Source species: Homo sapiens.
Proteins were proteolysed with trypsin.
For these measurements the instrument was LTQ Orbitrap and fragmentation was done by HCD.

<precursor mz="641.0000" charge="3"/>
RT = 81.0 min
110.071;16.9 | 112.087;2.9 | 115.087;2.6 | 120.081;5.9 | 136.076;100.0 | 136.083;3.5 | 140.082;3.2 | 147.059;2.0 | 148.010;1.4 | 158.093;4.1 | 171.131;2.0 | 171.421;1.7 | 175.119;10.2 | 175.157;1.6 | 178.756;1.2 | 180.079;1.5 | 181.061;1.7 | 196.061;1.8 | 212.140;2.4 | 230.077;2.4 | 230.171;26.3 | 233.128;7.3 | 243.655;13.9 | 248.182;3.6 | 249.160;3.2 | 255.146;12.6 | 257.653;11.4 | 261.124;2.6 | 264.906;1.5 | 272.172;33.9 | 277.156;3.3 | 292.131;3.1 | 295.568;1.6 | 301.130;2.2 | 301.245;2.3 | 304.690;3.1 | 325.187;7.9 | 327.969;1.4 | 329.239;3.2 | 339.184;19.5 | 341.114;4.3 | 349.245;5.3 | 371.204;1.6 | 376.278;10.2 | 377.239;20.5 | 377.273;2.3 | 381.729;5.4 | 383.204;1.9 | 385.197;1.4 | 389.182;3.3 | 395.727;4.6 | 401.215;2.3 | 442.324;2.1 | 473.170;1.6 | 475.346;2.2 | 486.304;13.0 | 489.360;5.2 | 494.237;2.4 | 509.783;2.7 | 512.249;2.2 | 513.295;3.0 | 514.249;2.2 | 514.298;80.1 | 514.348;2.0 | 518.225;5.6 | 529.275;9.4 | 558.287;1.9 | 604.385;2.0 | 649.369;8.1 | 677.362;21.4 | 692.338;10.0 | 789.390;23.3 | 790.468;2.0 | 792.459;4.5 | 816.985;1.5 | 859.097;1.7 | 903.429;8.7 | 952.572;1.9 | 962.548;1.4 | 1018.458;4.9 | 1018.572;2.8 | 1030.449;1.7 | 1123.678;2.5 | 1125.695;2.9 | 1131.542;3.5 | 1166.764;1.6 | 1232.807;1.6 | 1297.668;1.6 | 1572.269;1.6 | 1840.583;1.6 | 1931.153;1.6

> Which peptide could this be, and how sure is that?
[TMT6plex]-FHYLLDNPYQEPR (firm, 99%)

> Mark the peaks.
136.076 is Imm-Y, 514.298 is b2, 272.172 is y2, 230.171 is tag ion, 789.390 is y6, 677.362 is b3, 377.239 is b1, 339.184 is b3++, 110.071 is Imm-H, 486.304 is a2, 255.146 is y2-NH3, 257.653 is b2++, 175.119 is y1, 692.338 is y5, 529.275 is y4, 903.429 is y7, 649.369 is a3, 233.128 is int. PY-CO, 120.081 is Imm-F, 518.225 is int. PYQE, 349.245 is a1, 1018.458 is y8, 395.727 is b4++, 158.093 is y1-NH3, 1131.542 is y9, 277.156 is int. YL, 389.182 is int. PYQ, 249.160 is int. YL-CO, 292.131 is int. YQ, 112.087 is Imm-R-NH3, 509.783 is b6++, 261.124 is int. PY, 230.077 is int. DN, 401.215 is y3, 512.249 is y4-NH3, 301.130 is int. HY, 558.287 is b7-NH3++, 383.204 is y3-H2O

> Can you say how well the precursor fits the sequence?
That is an error of +2.5 ppm, since the calculated m/z is 640.9984.

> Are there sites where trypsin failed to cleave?
None present.